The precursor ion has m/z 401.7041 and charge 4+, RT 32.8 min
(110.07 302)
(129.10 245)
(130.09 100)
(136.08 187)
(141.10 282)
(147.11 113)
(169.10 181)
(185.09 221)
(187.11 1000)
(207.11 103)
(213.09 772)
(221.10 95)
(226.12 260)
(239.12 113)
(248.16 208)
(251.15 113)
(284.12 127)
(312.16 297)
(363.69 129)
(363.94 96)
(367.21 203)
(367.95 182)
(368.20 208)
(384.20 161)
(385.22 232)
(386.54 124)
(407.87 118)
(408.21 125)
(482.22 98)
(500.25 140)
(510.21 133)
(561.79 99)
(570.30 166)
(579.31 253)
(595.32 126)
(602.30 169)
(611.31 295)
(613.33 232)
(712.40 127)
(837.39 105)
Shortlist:
  APDVPQM(ox)HVIDHTK | near certain
Chemical formula: C69H110N20O22S; Precursor error: +3.0 ppm; Share of listed intensity explained: 51%; Measured neutral mass: 1602.787 Da
Matched peaks: 110.07 imm H, 312.16 PDV internal, 611.31 y10 2+, 141.10 a2, 579.31 y10-CH4SO 2+, 129.10 y1-H2O, 613.33 y5, 385.22 y3, 248.16 y2, 368.20 y3-NH3, 367.21 y3-H2O, 169.10 b2, 602.30 y10-H2O 2+, 500.25 y4, 510.21 PQM(ox)H internal, 284.12 b3, 712.40 y6, 595.32 y5-H2O, 408.21 y10 3+ 13C, 407.87 y10 3+, 147.11 y1, 130.09 y1-NH3

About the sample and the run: Source organism: Homo sapiens. The technique used to fragment the peptides was HCD.